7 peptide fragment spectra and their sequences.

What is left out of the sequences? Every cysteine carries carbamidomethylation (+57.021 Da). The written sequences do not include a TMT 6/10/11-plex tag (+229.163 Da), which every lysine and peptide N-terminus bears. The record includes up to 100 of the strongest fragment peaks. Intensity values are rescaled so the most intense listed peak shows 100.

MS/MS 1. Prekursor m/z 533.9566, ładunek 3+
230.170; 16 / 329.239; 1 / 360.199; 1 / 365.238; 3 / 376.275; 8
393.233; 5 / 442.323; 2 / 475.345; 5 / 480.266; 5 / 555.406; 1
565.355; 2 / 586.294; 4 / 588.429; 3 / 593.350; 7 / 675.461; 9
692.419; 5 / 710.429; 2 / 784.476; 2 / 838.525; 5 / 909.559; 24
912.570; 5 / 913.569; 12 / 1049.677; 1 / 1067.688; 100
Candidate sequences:
- VLIGGDETPEGQR, good, 90%
Molecular formula: C65[13C]4H115N18[15N]O24
Cleavages seen: 6 of 12
Annotated peaks: 230.170 -> whole tag, 329.239 -> b1, 360.199 -> y3, 442.323 -> b2, 555.406 -> b3, 586.294 -> y5, 784.476 -> b6

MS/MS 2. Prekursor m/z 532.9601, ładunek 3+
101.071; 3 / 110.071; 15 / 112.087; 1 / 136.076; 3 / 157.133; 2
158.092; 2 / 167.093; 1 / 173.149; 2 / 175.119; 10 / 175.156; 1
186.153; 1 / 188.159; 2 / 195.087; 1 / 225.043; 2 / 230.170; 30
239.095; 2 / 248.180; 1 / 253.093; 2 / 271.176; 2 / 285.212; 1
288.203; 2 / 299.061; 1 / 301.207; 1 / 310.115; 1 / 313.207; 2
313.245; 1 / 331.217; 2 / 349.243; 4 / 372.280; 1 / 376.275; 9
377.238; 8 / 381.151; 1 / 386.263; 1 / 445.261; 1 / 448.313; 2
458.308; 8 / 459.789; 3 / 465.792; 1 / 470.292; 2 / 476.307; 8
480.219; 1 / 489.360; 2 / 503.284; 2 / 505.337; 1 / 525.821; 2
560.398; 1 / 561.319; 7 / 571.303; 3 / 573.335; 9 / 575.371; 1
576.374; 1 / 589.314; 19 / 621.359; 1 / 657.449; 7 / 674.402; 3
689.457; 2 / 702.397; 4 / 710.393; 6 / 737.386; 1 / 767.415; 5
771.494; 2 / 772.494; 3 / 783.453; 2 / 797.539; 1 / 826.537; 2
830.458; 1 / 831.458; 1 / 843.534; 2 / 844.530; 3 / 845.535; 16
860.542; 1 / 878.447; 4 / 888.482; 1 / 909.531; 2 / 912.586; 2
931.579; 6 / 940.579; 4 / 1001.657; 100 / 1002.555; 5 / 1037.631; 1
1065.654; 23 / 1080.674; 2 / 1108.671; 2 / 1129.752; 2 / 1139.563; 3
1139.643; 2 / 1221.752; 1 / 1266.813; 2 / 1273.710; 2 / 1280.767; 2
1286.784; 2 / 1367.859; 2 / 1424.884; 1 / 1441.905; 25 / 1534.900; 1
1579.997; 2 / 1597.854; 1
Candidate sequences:
- ASGGSLQGHDAVLR, firm, 99%
Molecular formula: C64[13C]4H114N21[15N]O22
Cleavages seen: 10 of 13
Annotated peaks: 101.071 -> immonium Q, 110.071 -> immonium H, 112.087 -> immonium R-NH3, 158.092 -> y1-NH3, 175.119 -> y1, 230.170 -> whole tag, 271.176 -> y2-NH3, 288.203 -> y2, 301.207 -> b1, 310.115 -> internal-GHD, 381.151 -> internal-GHDA, 445.261 -> b3, 458.308 -> y4, 561.319 -> a5, 571.303 -> b5-H2O, 573.335 -> y5, 589.314 -> b5, 674.402 -> a6, 702.397 -> b6, 710.393 -> y6, 767.415 -> y7, 830.458 -> b7, 878.447 -> y8-NH3, 1139.563 -> b10

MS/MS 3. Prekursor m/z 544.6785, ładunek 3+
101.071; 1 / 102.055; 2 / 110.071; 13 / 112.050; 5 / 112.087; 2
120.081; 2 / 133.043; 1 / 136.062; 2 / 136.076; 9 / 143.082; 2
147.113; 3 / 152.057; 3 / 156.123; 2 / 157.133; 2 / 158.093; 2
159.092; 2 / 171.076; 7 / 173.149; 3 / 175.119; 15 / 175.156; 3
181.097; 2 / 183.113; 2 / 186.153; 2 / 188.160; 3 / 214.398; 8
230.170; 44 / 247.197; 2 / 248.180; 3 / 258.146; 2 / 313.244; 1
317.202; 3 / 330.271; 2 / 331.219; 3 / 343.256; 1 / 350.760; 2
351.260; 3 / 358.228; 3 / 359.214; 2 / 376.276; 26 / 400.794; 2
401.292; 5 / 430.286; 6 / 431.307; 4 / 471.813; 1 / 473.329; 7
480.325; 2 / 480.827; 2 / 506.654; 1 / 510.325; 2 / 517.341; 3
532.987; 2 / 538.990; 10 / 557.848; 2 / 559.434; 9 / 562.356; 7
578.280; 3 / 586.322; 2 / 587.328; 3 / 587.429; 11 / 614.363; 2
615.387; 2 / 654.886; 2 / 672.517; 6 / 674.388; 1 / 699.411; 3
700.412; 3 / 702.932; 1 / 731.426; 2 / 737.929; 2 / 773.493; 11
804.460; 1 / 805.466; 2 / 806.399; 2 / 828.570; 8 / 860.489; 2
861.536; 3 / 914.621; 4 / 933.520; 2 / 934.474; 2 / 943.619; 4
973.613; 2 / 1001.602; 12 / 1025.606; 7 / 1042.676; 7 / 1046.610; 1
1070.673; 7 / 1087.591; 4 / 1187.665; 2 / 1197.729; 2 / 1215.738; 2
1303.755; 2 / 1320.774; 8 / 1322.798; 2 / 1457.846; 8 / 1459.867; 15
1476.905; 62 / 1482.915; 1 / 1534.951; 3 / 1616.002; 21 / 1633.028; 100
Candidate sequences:
- KIQNQWK, good, 90%
Molecular formula: C67[13C]12H129N16[15N]3O17
Cleavages seen: 6 of 6
Annotated peaks: 101.071 -> immonium Q, 159.092 -> immonium W, 230.170 -> whole tag, 350.760 -> b2++, 376.276 -> y1, 471.813 -> b4++, 559.434 -> a1, 562.356 -> y2, 587.429 -> b1, 672.517 -> a2, 804.460 -> y4, 828.570 -> b3, 1042.676 -> a5, 1070.673 -> b5

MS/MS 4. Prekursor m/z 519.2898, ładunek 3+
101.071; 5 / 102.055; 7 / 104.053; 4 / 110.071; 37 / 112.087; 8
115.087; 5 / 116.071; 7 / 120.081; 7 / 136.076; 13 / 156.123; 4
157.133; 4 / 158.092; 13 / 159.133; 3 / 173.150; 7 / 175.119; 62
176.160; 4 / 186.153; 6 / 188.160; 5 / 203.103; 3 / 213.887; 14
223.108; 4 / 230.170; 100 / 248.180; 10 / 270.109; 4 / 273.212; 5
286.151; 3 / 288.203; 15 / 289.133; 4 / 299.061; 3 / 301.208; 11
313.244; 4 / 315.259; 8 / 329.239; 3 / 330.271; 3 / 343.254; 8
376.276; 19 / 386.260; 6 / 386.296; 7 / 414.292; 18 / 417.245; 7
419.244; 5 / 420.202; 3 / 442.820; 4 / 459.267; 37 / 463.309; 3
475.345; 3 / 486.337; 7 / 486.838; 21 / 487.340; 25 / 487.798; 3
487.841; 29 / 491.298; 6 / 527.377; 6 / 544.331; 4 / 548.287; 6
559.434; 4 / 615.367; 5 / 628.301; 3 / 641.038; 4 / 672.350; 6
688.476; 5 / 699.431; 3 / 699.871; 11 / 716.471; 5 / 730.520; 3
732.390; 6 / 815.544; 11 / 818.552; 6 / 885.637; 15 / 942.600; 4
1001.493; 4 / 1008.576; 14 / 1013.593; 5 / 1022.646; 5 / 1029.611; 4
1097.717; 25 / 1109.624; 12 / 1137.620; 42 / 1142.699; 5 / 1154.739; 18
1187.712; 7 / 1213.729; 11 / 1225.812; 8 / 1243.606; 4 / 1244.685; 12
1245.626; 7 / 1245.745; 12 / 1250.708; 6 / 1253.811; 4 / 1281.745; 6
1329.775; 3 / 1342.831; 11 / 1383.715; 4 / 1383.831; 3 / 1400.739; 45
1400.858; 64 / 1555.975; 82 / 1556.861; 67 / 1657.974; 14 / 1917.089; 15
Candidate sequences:
- KEYEEIMR, good, 95%
Molecular formula: C63[13C]8H116N14[15N]2O20S
Cleavages seen: 5 of 7
Annotated peaks: 102.055 -> immonium E, 104.053 -> immonium M, 112.087 -> immonium R-NH3, 136.076 -> immonium Y, 158.092 -> y1-NH3, 175.119 -> y1, 230.170 -> whole tag, 289.133 -> y2-NH3, 419.244 -> y3, 548.287 -> y4, 559.434 -> a1, 688.476 -> a2, 716.471 -> b2, 1008.576 -> b4, 1109.624 -> a5, 1137.620 -> b5, 1250.708 -> b6

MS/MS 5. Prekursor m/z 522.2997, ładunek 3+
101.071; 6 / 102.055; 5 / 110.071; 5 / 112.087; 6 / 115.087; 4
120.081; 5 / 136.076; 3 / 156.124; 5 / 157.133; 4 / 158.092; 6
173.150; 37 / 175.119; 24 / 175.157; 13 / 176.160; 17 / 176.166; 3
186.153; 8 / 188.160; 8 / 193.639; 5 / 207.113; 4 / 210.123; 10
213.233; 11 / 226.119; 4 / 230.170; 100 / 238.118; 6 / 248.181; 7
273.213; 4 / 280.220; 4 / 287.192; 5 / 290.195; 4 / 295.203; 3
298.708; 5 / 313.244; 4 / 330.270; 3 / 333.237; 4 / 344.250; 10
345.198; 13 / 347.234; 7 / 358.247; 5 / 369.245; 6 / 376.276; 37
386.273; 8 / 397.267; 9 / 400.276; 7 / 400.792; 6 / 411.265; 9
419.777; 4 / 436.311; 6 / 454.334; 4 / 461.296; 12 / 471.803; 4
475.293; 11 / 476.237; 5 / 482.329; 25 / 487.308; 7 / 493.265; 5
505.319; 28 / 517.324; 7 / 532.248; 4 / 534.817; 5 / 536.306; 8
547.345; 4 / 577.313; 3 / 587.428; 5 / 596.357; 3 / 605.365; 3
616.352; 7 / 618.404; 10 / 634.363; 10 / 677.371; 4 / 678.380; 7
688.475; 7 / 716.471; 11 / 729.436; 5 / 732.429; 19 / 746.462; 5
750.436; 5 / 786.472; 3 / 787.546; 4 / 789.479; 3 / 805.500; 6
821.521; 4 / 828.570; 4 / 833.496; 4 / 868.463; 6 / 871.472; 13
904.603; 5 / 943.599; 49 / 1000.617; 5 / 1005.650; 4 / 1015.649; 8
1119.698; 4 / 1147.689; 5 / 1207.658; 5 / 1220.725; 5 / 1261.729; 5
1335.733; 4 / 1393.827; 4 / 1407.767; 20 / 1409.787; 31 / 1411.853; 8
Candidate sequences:
- GLFKENNER, good, 90%
Molecular formula: C63[13C]8H115N17[15N]2O20
Cleavages seen: 8 of 8
Annotated peaks: 102.055 -> immonium E, 112.087 -> immonium R-NH3, 120.081 -> immonium F, 158.092 -> y1-NH3, 175.119 -> y1, 230.170 -> whole tag, 287.192 -> b1, 400.276 -> b2, 517.324 -> b5++, 532.248 -> y4, 547.345 -> b3, 904.603 -> b4, 1119.698 -> a6, 1147.689 -> b6, 1261.729 -> b7

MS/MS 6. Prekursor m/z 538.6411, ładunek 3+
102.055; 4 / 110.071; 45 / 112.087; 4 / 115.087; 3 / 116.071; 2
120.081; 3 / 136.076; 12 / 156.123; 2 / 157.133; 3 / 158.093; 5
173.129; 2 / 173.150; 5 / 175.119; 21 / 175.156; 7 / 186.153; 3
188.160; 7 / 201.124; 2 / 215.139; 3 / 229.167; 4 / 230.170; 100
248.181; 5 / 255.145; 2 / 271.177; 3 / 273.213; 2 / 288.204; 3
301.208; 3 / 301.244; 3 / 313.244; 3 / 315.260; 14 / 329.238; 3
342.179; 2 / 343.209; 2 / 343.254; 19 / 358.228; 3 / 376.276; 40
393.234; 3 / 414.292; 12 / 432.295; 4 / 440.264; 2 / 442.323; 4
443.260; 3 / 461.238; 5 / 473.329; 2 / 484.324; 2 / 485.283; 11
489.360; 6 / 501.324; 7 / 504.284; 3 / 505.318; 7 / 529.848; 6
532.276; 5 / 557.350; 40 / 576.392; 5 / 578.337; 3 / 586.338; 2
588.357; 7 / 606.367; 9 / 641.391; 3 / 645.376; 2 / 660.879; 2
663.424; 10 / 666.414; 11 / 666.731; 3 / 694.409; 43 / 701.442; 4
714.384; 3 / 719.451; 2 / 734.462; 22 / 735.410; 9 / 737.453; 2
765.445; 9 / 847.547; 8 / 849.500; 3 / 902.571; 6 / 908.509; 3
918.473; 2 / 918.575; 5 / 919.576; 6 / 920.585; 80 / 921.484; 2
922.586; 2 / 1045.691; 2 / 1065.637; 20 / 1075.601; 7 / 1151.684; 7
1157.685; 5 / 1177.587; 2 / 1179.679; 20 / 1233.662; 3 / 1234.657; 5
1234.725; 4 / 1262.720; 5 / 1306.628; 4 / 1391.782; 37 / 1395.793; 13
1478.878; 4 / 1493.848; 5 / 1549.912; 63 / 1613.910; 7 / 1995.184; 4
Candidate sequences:
- YLKSDNM(+15.99)IR, good, 90%
Molecular formula: C65[13C]8H122N16[15N]2O20S
Cleavages seen: 6 of 8
Annotated peaks: 112.087 -> immonium R-NH3, 136.076 -> immonium Y, 158.093 -> y1-NH3, 175.119 -> y1, 230.170 -> whole tag, 271.177 -> y2-NH3, 288.204 -> y2, 393.234 -> b1, 432.295 -> b3++, 485.283 -> y4-CH4SO, 1065.637 -> b5, 1151.684 -> a6, 1157.685 -> y8-CH4SO, 1179.679 -> b6, 1262.720 -> b7-CH4SO, 1613.910 -> p

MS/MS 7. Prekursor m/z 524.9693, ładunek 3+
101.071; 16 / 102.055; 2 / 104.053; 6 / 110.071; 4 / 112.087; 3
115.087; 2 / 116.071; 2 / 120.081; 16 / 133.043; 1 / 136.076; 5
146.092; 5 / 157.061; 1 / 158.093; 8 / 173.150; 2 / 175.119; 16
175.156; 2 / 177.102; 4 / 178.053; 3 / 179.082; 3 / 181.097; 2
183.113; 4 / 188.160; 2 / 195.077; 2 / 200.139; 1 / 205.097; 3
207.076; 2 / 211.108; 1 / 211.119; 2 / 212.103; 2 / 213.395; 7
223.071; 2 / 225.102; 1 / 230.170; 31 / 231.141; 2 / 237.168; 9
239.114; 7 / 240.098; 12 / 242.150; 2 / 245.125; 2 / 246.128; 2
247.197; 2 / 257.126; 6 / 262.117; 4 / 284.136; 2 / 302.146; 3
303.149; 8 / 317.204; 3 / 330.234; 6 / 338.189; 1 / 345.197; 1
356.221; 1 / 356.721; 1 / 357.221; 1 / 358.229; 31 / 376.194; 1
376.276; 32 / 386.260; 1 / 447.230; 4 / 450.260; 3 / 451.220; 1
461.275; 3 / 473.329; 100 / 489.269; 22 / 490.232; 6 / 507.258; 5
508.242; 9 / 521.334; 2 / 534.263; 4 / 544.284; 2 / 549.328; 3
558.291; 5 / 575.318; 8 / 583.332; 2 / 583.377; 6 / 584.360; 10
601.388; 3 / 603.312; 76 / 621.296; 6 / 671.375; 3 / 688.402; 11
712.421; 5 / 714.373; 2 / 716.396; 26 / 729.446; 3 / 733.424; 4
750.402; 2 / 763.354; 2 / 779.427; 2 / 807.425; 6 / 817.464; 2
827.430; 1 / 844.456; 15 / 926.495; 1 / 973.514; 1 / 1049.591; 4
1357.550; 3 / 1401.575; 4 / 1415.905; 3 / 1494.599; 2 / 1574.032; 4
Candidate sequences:
- QMNLQQQPK, firm, 99%
Molecular formula: C62[13C]8H119N17[15N]2O19S
Cleavages seen: 8 of 8
Annotated peaks: 101.071 -> immonium Q, 104.053 -> immonium M, 230.170 -> whole tag, 237.168 -> y2++, 242.150 -> internal-LQ, 257.126 -> internal-QQ, 330.234 -> a1, 358.229 -> b1, 376.276 -> y1, 461.275 -> a2, 473.329 -> y2, 489.269 -> b2, 575.318 -> a3, 583.377 -> y3-H2O, 584.360 -> y3-NH3, 601.388 -> y3, 603.312 -> b3, 688.402 -> a4, 712.421 -> y4-NH3, 716.396 -> b4, 729.446 -> y4, 827.430 -> b5-NH3, 844.456 -> b5

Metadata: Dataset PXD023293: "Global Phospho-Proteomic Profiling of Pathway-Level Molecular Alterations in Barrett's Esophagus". Species: Homo sapiens. Protein digestion was performed with trypsin. Source instrument: Q Exactive HF-X. Fragments with a clear isotope pattern were recalculated as singly charged ions.